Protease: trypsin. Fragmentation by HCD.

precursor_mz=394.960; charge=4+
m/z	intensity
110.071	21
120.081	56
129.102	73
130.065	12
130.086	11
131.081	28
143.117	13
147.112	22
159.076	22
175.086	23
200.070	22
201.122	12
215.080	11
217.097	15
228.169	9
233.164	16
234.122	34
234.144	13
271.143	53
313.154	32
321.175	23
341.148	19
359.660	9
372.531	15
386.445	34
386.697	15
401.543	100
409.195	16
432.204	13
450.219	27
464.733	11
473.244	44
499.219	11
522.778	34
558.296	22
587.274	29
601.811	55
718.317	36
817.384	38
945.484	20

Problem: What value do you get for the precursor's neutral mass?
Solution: 1575.811 Da, obtained as 4 × (m/z − 1.00728).

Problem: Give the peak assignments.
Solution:
immonium H 110.071
immonium F 120.081
y1-18 129.102
y1-17 130.086
internal SA-28 131.081
y1 147.112
internal SA 159.076
internal LS 201.122
y4-17^2 217.097
internal VK 228.169
a2 234.122
y2 234.144
y3 321.175
y6^2 359.660
y10^3 372.531
y11^3 401.543
y7^2 409.195
y4-18 432.204
y4 450.219
y8-17^2 464.733
y8^2 473.244
y9^2 522.778
y10^2 558.296
y5 587.274
y11^2 601.811
y6 718.317
y7 817.384
y8 945.484

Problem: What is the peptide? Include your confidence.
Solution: NFLSAVKVMHESSK, probability 0.99

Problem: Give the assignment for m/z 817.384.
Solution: The ion y7 accounts for m/z 817.384: the last 7 residues (VMHESSK), charge 1+.

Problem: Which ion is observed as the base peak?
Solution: m/z 401.543 is identified as y11^3, representing the last 11 residues (SAVKVMHESSK), charge 3+.

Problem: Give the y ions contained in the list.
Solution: y1, y2, y3, y4, y5, y6, y7, y8, y9, y10 and y11.